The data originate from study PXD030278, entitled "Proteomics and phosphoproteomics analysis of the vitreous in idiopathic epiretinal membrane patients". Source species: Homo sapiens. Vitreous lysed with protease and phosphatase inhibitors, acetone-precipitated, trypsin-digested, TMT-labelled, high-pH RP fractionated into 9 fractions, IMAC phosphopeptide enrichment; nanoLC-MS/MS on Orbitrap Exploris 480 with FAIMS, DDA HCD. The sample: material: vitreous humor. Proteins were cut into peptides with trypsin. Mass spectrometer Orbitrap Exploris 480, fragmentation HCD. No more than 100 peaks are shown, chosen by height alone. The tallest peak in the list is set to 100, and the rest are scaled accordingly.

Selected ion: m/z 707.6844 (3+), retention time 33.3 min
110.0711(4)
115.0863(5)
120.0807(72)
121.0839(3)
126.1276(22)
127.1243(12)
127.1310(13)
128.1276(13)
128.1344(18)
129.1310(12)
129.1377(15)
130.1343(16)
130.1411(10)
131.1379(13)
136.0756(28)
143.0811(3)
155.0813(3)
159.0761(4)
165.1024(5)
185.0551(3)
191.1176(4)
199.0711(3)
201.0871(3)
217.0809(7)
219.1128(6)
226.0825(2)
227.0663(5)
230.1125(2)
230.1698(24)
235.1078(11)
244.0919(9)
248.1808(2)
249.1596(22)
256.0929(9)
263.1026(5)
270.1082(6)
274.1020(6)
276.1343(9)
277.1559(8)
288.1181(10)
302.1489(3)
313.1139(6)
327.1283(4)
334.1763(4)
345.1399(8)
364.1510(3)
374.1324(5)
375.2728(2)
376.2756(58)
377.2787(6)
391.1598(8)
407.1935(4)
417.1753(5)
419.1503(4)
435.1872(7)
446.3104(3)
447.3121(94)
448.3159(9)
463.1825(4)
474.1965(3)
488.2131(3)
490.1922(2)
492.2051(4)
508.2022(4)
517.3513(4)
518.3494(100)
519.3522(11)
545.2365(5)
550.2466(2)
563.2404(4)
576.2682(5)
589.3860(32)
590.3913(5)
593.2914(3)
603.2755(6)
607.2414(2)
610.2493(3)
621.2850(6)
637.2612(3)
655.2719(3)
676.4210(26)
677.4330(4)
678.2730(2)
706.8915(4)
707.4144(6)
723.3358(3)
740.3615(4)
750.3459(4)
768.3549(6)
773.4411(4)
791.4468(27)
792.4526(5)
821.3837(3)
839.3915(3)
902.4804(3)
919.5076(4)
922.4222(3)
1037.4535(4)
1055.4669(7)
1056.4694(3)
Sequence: LYGSEAFATDFQDSAAAK(+229.16), confident, 99%
Elemental formula: C92[13C]4H142N21[15N]O32 | Theoretical neutral mass: 2120.0265 Da | Precursor error: +2.3 ppm | Bond coverage: 14 of 17 | From protein: Alpha-1-antichymotrypsin (SERPINA3, P01011) | Position in protein: 160-177 | Measured neutral mass: 2120.031 Da | Order taken from the database: L1-Y2, S4-E5, T9-D10
Fragment matches: 376.2756 y1 +K(+229.16), 447.3121 y2 +A, 518.3494 y3 +A, 589.3860 y4 +A, 676.4210 y5 +S, 791.4468 y6 +D, 919.5076 y7 +Q, 277.1559 b2 +LY, 334.1763 b3 +G, 550.2466 b5 +SE, 621.2850 b6 +A, 768.3549 b7 +F, 839.3915 b8 +A, 1055.4669 b10 +TD, 773.4411 y6-H2O, 902.4804 y7-NH3, 603.2755 b6-H2O, 750.3459 b7-H2O, 821.3837 b8-H2O, 922.4222 b9-H2O, 1037.4535 b10-H2O, 249.1596 a2, 593.2914 a6, 740.3615 a7, 115.0863 int(AA-CO), 143.0811 int(AA), 159.0761 int(SA), 191.1176 int(AF-CO), 199.0711 int(SE-H2O), 201.0871 int(EA), 217.0809 int(SE), 219.1128 int(AF), 230.1125 int(SAA), 235.1078 int(DF-CO), 244.0919 int(QD), 256.0929 int(GSE-H2O), 263.1026 int(DF), 270.1082 int(SEA-H2O), 274.1020 int(GSE), 276.1343 int(FQ), 288.1181 int(SEA), 345.1399 int(GSEA), 364.1510 int(TDF), 391.1598 int(DFQ), 435.1872 int(SEAF), 492.2051 int(TDFQ), 120.0807 F immonium, 136.0756 Y immonium, 230.1698 intact tag, 126.1276 tag reporter, 127.1243 tag reporter, 127.1310 tag reporter, 128.1276 tag reporter, 128.1344 tag reporter, 129.1310 tag reporter, 129.1377 tag reporter, 130.1343 tag reporter, 130.1411 tag reporter, 131.1379 tag reporter, 121.0839 F immonium M+1, 377.2787 y1 M+1, 448.3159 y2 M+1, 519.3522 y3 M+1, 590.3913 y4 M+1, 792.4526 y6 M+1, 1056.4694 b10 M+1